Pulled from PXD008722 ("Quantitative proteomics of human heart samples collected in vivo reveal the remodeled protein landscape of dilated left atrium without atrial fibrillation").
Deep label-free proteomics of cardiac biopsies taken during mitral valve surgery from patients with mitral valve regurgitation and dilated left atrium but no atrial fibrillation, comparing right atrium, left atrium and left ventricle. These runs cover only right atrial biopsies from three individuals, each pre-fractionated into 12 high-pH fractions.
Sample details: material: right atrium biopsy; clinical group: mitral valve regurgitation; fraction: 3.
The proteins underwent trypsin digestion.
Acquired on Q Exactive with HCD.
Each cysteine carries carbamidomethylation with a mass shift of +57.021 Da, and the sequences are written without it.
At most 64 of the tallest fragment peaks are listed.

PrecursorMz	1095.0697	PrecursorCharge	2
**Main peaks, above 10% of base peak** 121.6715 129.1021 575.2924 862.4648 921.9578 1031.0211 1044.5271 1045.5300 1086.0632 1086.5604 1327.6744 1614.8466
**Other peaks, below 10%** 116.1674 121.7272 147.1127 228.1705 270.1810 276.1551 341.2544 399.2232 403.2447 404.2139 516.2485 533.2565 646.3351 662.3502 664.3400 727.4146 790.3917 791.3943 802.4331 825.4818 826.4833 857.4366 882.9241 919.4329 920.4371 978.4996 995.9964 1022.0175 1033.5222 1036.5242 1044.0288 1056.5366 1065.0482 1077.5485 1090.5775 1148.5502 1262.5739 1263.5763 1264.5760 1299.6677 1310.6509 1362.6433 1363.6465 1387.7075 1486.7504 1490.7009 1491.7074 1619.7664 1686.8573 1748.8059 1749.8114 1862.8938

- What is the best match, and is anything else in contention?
  * FVRGDARPAEIDSLWEISK | near certain, 99%

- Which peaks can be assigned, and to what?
  b5 = 575.2924; parent-NH3++ = 1086.5604; y14 = 1614.8466; parent-H2O++ = 1086.0632; y7 = 862.4648; b16++ = 921.9578; b12 = 1327.6744; y1-H2O = 129.1021; b12++ = 664.3400; b17++ = 978.4996; b18++ = 1022.0175; b12-NH3 = 1310.6509; b7 = 802.4331; y12 = 1387.7075; y1 = 147.1127; b3 = 403.2447; b6 = 646.3351; y5 = 662.3502; b15++ = 857.4366; int SLWE = 516.2485; y9 = 1090.5775

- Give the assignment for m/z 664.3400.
  m/z 664.3400 corresponds to b12++, i.e. the first 12 residues (FVRGDARPAEID), charge 2+.

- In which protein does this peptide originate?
  NADH dehydrogenase [ubiquinone] flavoprotein 1, mitochondrial (NDUFV1, P49821), residues 399 to 417.

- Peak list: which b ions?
  b3, b5, b6, b7, b12, b15, b16, b17 and b18.

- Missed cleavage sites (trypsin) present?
  Missed cleavages: 1; C-terminal to R3.